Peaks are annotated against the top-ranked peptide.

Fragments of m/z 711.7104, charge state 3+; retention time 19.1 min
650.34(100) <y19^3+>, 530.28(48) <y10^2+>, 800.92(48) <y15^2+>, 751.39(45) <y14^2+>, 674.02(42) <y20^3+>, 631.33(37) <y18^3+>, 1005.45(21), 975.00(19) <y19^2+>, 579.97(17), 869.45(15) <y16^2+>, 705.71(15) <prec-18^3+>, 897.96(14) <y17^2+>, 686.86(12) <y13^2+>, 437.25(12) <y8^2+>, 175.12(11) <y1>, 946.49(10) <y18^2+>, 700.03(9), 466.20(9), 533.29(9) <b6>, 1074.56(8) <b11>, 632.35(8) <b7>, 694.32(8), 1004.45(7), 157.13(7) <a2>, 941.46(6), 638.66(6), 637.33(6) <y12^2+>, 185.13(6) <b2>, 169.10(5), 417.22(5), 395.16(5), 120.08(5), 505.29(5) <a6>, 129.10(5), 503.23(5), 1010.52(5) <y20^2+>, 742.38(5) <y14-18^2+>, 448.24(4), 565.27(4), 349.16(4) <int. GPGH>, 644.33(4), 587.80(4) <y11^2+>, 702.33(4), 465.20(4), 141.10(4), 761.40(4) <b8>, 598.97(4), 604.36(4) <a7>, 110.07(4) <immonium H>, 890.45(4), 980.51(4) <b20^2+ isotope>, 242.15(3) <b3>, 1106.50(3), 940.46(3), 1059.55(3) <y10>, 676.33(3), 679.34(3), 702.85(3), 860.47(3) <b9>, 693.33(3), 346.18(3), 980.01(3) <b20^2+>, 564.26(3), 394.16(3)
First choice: LAGPGHVEVVDGEGTRELAAR
Match confidence: 99%
Next best: -
Calculated mass: 2132.0974 Da; Precursor mass error: +5.6 ppm; Intensity explained: 75%; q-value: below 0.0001; Protein: 2-oxoglutarate dehydrogenase, E3 component, lipoamide dehydrogenase (lpdA, Q72C61); Residues: 114-134; Species: Nitratidesulfovibrio vulgaris

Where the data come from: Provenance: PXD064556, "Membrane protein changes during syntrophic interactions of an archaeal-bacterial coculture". Species in the dataset: Nitratidesulfovibrio vulgaris str. Hildenborough and Methanococcus maripaludis S2. Stationary-phase cells pelleted, washed, sonicated in Tris; 100 µg protein reduced, alkylated and trypsin-digested by protein aggregation capture; peptides analysed by EASY nanoLC1000 with Orbitrap Exploris 480 MS/MS, label-free. The sample: material: whole cells; medium: CCMA medium, anaerobic, 37 °C; time: stationary phase. Proteolysis: trypsin. Run on Orbitrap Exploris 480, fragmented with HCD.